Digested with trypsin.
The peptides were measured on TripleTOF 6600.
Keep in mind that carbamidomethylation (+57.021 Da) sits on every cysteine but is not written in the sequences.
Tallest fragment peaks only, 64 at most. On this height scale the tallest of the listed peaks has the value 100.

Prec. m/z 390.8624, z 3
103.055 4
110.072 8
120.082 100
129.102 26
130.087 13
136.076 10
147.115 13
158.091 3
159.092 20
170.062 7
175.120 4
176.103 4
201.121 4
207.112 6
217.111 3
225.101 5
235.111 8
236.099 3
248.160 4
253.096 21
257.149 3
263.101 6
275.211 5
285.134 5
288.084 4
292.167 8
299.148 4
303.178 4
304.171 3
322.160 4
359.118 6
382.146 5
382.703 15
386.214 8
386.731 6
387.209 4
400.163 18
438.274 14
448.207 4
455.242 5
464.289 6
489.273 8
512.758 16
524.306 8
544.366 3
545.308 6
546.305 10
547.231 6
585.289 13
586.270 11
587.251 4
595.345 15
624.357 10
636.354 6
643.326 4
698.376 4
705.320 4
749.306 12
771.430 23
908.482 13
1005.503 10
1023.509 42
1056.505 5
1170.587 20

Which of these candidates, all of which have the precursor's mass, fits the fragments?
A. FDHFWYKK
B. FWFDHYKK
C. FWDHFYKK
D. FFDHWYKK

Answer: A (FDHFWYKK). Looking at matched b and y ions, we get 11 for A, 4 for B, 4 for C and 6 for D.

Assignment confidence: firm
Labelled peaks:
m/z 147.115: y1
m/z 275.211: y2
m/z 438.274: y3
m/z 624.357: y4
m/z 771.430: y5
m/z 386.214: y5²⁺
m/z 908.482: y6
m/z 1023.509: y7
m/z 263.101: b2
m/z 400.163: b3
m/z 547.231: b4
m/z 129.102: y1-H2O
m/z 130.087: y1-NH3
m/z 304.171: y4-NH3²⁺
m/z 1005.503: y7-H2O
m/z 382.146: b3-H2O
m/z 235.111: a2
m/z 225.101: int(DH-CO)
m/z 253.096: int(DH)
m/z 285.134: int(HF)
m/z 292.167: int(YK)
m/z 110.072: imm(H)
m/z 120.082: imm(F)
m/z 136.076: imm(Y)
m/z 159.092: imm(W)